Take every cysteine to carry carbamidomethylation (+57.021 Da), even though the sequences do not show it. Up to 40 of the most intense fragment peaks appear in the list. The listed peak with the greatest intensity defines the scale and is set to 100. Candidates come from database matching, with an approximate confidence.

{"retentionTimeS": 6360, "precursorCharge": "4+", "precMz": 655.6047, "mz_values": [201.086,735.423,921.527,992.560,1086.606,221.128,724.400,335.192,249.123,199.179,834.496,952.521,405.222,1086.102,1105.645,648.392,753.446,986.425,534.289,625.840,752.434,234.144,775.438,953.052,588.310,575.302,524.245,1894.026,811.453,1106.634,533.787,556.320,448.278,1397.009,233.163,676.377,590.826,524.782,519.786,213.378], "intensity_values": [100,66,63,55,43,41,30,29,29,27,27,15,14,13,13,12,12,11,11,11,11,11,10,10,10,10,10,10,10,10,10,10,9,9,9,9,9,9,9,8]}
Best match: AEFTPAVHASLDKFLASVSTVLTSK (prob. 0.99)
Modified residues: none
Theoretical neutral mass: 2618.3956 Da
From protein: Hemoglobin subunit alpha (HBA1, P69905)
Residues: 116-140
Precursor neutral mass: 2618.390 Da
Order not fixed by the main ion series: A1-E2, F3-T4, P5-V7, H8-F14, T20-V21, S24-K25
Interpreted peaks:
b2: 201.086
internal FT-CO: 221.128
y2: 234.144
internal FT: 249.123
y3: 335.192
internal PAVH: 405.222
y4: 448.278
y6: 648.392
y21^3+: 724.400
y7: 735.423
y8: 834.496
y9: 921.527
y18^2+: 952.521
y10: 992.560
y21^2+: 1086.102
y11: 1105.645

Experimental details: Species: Homo sapiens. Proteomic comparison of early stage (IA/IB) lung adenocarcinoma tumor tissue with matched adjacent non-malignant lung tissue from current or former smokers, 38 paired samples. Each sample was analysed in triplicate LC-MS/MS runs in randomized blocks; proteins were related to clinicopathological variables and survival. Recorded for this sample: material: lung tissue; clinical group: lung adenocarcinoma tumor; method: nanoLC-MS/MS, Q Exactive Plus, data-dependent, label-free. MS/MS fragmentation: HCD.